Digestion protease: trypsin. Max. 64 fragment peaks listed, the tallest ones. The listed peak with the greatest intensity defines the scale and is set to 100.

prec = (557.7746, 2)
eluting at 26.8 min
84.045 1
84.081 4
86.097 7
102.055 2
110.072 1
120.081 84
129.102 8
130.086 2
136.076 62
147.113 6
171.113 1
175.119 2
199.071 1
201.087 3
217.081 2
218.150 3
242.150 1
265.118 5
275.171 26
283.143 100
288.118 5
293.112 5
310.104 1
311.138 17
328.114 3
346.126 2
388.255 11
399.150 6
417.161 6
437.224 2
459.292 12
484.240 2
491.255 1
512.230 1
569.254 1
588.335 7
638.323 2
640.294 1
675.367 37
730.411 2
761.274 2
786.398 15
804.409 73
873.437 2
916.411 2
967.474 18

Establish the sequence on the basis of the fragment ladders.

With a charge of 2+, the precursor at m/z 557.7746 amounts to 1113.535 Da as a neutral molecule.

The y series is read from the C-terminus and starts from water plus a proton (19.018):
y1 147.113: +128.095 = K
y2 218.150: +71.037 = A
y3 275.171: +57.021 = G
y4 388.255: +113.084 = L/I
y5 459.292: +71.037 = A
y6 588.335: +129.043 = E
y7 675.367: +87.032 = S
y8 804.409: +129.042 = E
y9 967.474: +163.065 = Y
Delta (MH+ - last y): 147.07 = F

Match: FYESEAIGAK, calculated mass 1113.534 Da. The steps do not tell L from I, so the letters chosen there are not shown by the ladders.

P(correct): 99%
Peak annotations:
mz,ion
84.045,Imm-E-18
84.081,Imm-K-17
86.097,Imm-L/I
102.055,Imm-E
120.081,Imm-F
129.102,y1-18
130.086,y1-17
136.076,Imm-Y
147.113,y1
171.113,int. IG
199.071,int. ES-18
201.087,int. EA
217.081,int. ES
218.150,y2
242.150,int. AIG
265.118,int. YE-28
275.171,y3
283.143,a2
288.118,int. SEA
293.112,int. YE
311.138,b2
328.114,int. ESE-18
346.126,int. ESE
388.255,y4
417.161,int. ESEA
459.292,y5
484.240,y9(2+)
588.335,y6
675.367,y7
786.398,y8-18
804.409,y8
967.474,y9